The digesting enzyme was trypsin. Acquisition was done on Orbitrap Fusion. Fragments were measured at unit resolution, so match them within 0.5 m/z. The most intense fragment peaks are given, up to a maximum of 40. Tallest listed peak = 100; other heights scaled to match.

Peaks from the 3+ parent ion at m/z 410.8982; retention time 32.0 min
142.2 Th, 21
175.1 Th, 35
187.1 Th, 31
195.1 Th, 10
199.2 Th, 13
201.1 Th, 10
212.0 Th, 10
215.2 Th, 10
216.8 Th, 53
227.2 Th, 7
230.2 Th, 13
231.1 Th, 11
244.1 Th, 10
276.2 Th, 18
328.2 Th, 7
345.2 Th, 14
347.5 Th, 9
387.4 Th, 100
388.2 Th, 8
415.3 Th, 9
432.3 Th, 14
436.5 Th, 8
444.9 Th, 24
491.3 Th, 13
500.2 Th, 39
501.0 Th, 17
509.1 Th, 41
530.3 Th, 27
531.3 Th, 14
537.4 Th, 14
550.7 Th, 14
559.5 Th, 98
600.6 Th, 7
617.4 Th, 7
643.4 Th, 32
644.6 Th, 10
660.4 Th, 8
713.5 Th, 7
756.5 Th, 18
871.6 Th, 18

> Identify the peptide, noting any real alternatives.
ITQDLLDRTR (very strong)

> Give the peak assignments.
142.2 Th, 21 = ?
175.1 Th, 35 = y1
187.1 Th, 31 = a2
195.1 Th, 10 = ?
199.2 Th, 13 = ?
201.1 Th, 10 = ?
212.0 Th, 10 = ?
215.2 Th, 10 = b2
216.8 Th, 53 = y3(2+)
227.2 Th, 7 = ?
230.2 Th, 13 = ?
231.1 Th, 11 = ?
244.1 Th, 10 = ?
276.2 Th, 18 = y2
328.2 Th, 7 = ?
345.2 Th, 14 = ?
347.5 Th, 9 = ?
387.4 Th, 100 = y6(2+)
388.2 Th, 8 = ?
415.3 Th, 9 = y3-NH3
432.3 Th, 14 = y3
436.5 Th, 8 = ?
444.9 Th, 24 = y7(2+)
491.3 Th, 13 = ?
500.2 Th, 39 = ?
501.0 Th, 17 = ?
509.1 Th, 41 = y8(2+)
530.3 Th, 27 = y4-NH3
531.3 Th, 14 = ?
537.4 Th, 14 = ?
550.7 Th, 14 = ?
559.5 Th, 98 = y9(2+)
600.6 Th, 7 = ?
617.4 Th, 7 = ?
643.4 Th, 32 = ?
644.6 Th, 10 = ?
660.4 Th, 8 = y5
713.5 Th, 7 = ?
756.5 Th, 18 = ?
871.6 Th, 18 = ?

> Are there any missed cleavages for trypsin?
1; cleavage was missed after R8.

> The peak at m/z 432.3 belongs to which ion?
The ion y3 accounts for m/z 432.3: the last 3 residues (RTR), charge 1+.

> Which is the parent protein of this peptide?
Chaperone protein DnaK (dnaK, A0QQC8), residues 281 to 290.